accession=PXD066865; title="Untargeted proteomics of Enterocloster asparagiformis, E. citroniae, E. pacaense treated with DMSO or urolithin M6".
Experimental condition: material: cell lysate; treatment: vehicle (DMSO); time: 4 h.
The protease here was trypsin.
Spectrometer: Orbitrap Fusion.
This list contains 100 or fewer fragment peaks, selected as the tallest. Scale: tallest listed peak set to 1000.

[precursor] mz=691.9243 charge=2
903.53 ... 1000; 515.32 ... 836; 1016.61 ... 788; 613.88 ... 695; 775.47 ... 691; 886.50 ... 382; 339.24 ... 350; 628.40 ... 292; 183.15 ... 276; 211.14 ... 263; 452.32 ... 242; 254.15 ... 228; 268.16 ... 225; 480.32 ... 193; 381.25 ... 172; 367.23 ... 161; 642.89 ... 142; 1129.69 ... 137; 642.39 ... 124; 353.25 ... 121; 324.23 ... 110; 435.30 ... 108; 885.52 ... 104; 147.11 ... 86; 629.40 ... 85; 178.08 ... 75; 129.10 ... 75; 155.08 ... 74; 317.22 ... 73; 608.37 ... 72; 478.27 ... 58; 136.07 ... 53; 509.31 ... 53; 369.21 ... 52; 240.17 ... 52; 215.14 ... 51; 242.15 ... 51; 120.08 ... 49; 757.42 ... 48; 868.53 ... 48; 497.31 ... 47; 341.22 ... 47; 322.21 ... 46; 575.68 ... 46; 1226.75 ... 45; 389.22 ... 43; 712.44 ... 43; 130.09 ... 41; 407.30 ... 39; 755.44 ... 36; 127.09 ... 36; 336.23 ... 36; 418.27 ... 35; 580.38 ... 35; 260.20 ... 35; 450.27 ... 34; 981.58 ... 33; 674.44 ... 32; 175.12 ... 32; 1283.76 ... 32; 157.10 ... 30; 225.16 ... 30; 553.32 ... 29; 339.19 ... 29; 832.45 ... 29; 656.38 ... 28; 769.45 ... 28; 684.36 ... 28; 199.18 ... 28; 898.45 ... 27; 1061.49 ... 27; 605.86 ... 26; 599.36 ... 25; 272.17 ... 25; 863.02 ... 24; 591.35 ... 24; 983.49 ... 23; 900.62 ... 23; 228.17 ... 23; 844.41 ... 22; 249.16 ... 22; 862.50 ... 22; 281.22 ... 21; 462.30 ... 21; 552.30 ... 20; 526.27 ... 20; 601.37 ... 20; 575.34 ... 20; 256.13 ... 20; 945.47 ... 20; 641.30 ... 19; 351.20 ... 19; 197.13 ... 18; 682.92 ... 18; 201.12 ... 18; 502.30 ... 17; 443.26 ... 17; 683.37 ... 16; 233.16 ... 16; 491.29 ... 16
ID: VGPLLQFLPTGIK
Conf.: near certain, 99%
Alternatives: n/a
Modifications: none
Chemical formula: C67H111N15O16
Intensity explained: 83%
Protein match: PH domain-containing protein (WMQ36_18190, A0ABV1D956)
Protein positions: 68-80
Species: Enterocloster hominis
Assignments:
147.11,y1
260.20,y2
317.22,y3
418.27,y4
515.32,y5
628.40,y6
775.47,y7
903.53,y8
1016.61,y9
1129.69,y10
1226.75,y11
613.88,y11^2
1283.76,y12
642.39,y12^2
157.10,b2
254.15,b3
367.23,b4
480.32,b5
608.37,b6
755.44,b7
868.53,b8
130.09,y1-17
497.31,y5-18
885.52,y8-18
886.50,y8-17
443.26,y8-18^2
462.30,b5-18
591.35,b6-17
129.10,a2
339.24,a4
452.32,a5
580.38,a6
682.92,p-18^2
127.09,int. GP-28
155.08,int. GP
183.15,int. PL-28
211.14,int. PL
242.15,int. LQ
256.13,int. PTG
268.16,int. GPL
324.23,int. PLL
369.21,int. LPTG
381.25,int. GPLL
389.22,int. LQF
502.30,int. LLQF
599.36,int. PLLQF
712.44,int. PLLQFL
120.08,F immonium
642.89,y12^2 iso1